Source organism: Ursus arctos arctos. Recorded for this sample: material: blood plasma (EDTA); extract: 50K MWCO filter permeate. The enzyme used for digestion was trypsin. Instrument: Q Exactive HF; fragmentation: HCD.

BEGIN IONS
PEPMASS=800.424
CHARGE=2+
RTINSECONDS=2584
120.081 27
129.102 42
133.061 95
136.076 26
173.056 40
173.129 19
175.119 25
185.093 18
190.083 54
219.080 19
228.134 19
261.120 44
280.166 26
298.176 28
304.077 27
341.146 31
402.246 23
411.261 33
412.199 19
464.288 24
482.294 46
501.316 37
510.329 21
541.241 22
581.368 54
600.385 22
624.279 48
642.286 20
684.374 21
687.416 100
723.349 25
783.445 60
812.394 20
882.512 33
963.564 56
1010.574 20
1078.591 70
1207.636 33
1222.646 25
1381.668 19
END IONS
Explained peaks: y1 +N (133.061), y2 +G (190.083), y3 +A (261.120), b5 (510.329), b6 +A (581.368), b7 +W[+15.9949] (783.445), b8 +V (882.512), b9 +Q (1010.574), y2-17 (173.056), b11-18 (1222.646), internal-VAG (228.134), internal-PSI-18 (280.166), internal-PSI (298.176), internal-PSIL (411.261), internal-PSILAW[+15.9949] (684.374)
Best hit: VPSILAW[+15.9949]VQETVAGN
Conf.: 0.90
Modified residues: oxidation on W7; Intensity explained: 41%; Bond coverage: 8 of 14; Observed mass: 1598.833 Da